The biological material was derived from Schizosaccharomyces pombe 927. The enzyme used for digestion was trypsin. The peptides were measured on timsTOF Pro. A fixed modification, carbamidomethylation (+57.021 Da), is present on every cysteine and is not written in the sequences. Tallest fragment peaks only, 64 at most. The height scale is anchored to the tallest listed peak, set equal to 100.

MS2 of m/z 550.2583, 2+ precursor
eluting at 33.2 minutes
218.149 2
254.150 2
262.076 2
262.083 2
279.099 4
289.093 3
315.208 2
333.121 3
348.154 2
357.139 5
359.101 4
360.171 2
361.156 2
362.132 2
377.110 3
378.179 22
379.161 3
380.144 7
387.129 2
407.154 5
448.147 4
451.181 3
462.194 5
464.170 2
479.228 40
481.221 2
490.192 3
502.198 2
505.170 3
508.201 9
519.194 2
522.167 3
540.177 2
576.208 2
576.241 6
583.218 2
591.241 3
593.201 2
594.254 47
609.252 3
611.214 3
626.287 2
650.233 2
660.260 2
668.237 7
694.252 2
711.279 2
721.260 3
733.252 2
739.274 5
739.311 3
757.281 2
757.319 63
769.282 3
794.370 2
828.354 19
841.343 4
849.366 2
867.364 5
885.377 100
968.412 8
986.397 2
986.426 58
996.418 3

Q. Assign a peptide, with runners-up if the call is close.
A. ITGAYDTCAK 0.99

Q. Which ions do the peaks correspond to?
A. 218.149: y2 | 254.150: b3-H2O | 262.083: TC internal | 279.099: YD internal | 333.121: TCA internal | 359.101: DTC-H2O internal | 360.171: y3-H2O | 361.156: y3-NH3 | 362.132: YDT-H2O internal | 377.110: DTC internal | 378.179: y3 | 379.161: y6++ | 380.144: YDT internal | 407.154: GAYD internal | 448.147: DTCA internal | 451.181: AYDT internal | 479.228: y4 | 540.177: YDTC internal | 576.241: y5-H2O | 594.254: y5 | 739.311: y6-H2O | 757.319: y6 | 828.354: y7 | 867.364: y8-H2O | 885.377: y8 | 968.412: y9-H2O | 986.426: y9

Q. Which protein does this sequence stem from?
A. Carboxypeptidase Y (cpy1, O13849), residues 792 to 801.